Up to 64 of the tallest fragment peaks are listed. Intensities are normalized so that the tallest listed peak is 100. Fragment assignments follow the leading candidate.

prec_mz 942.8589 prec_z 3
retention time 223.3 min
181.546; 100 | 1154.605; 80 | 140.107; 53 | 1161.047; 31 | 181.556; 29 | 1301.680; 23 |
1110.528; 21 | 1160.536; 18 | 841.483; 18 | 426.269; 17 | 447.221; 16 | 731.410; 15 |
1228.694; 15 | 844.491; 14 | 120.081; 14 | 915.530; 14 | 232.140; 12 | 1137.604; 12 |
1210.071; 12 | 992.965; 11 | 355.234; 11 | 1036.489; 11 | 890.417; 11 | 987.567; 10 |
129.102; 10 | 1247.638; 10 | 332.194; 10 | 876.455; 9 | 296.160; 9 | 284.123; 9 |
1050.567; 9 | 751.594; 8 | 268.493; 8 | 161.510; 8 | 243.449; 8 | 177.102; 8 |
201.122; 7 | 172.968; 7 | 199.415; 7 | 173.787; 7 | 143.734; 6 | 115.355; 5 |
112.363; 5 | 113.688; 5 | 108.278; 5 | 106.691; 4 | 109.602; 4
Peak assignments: immonium F = 120.081, y1-H2O = 129.102, y3 = 332.194, b3 = 355.234, b4 = 426.269, y4 = 447.221, b7 = 731.410, y8 = 841.483, b8 = 844.491, b9 = 915.530, y11 = 1154.605, b12 = 1228.694, y12 = 1301.680
Interpretation: VAK[+56.0262]AYAALAALEK[+56.0262]LFPDTPLALDANK
Assignment confidence: 0.35
Runners-up: something unlisted (0.65)
Neutral mass: 2825.555 Da

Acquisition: The study's record names Escherichia coli and Homo sapiens. The sample: strain: A549; material: cells; treatment: no fixation; dose: 1 mM labeling reagent; time: 30 min labeling; medium: Ham's F-12K with 10% FBS. enzyme=trypsin. How were the spectra acquired? On Orbitrap Eclipse, using HCD.